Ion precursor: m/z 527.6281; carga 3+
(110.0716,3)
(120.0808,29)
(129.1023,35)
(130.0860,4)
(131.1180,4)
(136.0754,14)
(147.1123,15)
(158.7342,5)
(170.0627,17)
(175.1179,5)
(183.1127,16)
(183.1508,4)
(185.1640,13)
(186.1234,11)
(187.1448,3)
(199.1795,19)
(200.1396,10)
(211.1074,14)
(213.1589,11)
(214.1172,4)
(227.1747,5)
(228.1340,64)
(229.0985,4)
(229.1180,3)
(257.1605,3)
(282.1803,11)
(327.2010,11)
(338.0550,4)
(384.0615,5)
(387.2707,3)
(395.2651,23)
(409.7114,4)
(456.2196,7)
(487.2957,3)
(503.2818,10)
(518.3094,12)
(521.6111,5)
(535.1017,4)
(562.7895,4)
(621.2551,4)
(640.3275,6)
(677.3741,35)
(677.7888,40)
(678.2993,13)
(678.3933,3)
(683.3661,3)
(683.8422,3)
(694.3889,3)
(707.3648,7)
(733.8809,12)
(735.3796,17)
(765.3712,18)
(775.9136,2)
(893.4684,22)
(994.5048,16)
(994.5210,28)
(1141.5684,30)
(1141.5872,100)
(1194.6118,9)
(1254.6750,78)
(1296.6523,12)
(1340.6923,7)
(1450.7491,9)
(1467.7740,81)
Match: LNVIFTKFDEVQK (prob. 99%)
Modifications: none; Formula: C74H117N17O21; Error: +0.9 ppm; Matched intensity: 62%; Cleavages seen: 9 of 12; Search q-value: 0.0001; Protein's organism: Homo sapiens; Order not shown by the fragments: F8-D9, E10-Q12
Fragment ions:
y1	147.1123
y4	503.2818
y6	765.3712
y7	893.4684
y8	994.5210
y9	1141.5872
y10	1254.6750
y11^2	677.3741
y12	1467.7740
b2	228.1340
b3	327.2010
y1-18	129.1023
y1-17	130.0860
y2-18	257.1605
y9-17^2	562.7895
y12-17	1450.7491
b2-17	211.1074
a2	200.1396
internal-VI-28	185.1640
internal-NV-28	186.1234
internal-VI	213.1589
internal-NV	214.1172
internal-EV	229.1180
imm(F)	120.0808

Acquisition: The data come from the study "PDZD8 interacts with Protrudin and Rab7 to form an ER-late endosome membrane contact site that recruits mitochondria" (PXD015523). Organism: Homo sapiens. Recorded for this sample: strain: HCT116; material: cells; treatment: DSP crosslinking; extract: immunoprecipitation, on-bead tryptic digest. The protease used was trypsin. Mass spectrometer: Q Exactive Plus. These are deconvoluted peaks, so an ion of higher charge, the precursor included, can appear at its 1+ m/z.